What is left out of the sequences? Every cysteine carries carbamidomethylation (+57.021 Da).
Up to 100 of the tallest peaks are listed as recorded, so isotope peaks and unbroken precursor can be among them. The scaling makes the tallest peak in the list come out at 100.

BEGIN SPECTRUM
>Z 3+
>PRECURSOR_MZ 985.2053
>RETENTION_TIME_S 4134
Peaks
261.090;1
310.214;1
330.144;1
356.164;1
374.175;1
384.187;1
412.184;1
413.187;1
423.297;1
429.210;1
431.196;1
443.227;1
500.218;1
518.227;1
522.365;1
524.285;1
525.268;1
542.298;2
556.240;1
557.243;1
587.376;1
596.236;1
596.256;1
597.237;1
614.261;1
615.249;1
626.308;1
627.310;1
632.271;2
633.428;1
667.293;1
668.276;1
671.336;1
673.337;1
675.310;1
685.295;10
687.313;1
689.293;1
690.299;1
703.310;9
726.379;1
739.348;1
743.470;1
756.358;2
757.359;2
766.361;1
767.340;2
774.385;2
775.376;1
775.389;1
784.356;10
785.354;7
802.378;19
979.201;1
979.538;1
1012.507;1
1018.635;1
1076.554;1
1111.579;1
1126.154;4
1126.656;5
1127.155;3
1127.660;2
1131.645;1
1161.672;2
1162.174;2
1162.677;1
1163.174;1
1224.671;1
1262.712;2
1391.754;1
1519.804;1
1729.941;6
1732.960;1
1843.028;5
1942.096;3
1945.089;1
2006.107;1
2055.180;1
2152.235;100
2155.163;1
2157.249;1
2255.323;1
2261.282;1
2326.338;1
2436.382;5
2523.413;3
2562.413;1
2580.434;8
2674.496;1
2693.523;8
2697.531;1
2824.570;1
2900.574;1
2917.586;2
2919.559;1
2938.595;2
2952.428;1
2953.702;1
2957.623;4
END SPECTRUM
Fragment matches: y5+ (587.38) | y7+ +GV (743.47) | y9+ +FK (1018.64) | y11+ +ED (1262.71) | y12+ +E (1391.75) | y14+ +GA (1519.80) | y16+ +PI (1729.94) | y17+ +L (1843.03) | y18+ +V (1942.10) | y19+ +I (2055.18) | y20+ +P (2152.24) | y21++ +V (1126.15) | y22++ +A (1161.67) | y23+ +N (2436.38) | y24+ +S (2523.41) | y25+ +G (2580.43) | y26+ +L (2693.52) | y27+ +M (2824.57) | b2+ +EM (261.09) | b3+ +L (374.18) | b4+ +G (431.20) | b5+ +S (518.23) | b6+ +N (632.27) | b7+ +A (703.31) | b8+ +V (802.38) | b10+ +PI (1012.51) | b11+ +V (1111.58) | b12+ +L (1224.67) | y25-H2O+ (2562.41) | b3-H2O+ (356.16) | b5-H2O+ (500.22) | b6-H2O+ (614.26) | b6-NH3+ (615.25) | b7-H2O+ (685.30) | a7+ (675.31) | a8+ (774.39) | prec-H2O+++ (979.20) | prec-NH3+++ (979.54) | internal VPI (310.21) | internal GSNA (330.14) | internal PIVL (423.30) | a8+ 13C (775.39) | y21++ 13C (1126.66) | y21++ 13C2 (1127.16) | y21++ 13C3 (1127.66) | y22++ 13C (1162.17) | y22++ 13C2 (1162.68) | y22++ 13C3 (1163.17)
Plausible peptides:
1) EMLGSNAVPIVLPIGAEEDFKGVVDLIK	90%
Elemental formula: C134H221N31O41S
Monoisotopic mass: 2952.5882 Da
Precursor mass error: +2.0 ppm
Matched intensity: 80%
Bond coverage: 18 of 27
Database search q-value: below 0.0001
Protein: Elongation factor G (fusA, A0A3M7LG00)
Residues: 164-191
Protein's organism: Chryseobacterium nematophagum

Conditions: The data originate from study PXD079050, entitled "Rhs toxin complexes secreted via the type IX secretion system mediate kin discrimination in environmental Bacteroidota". Organism: Chryseobacterium nematophagum. The sample: material: culture supernatant (secreted proteins); time: overnight culture; extract: TCA precipitation. Digestion protease: trypsin. Data were collected on timsTOF HT.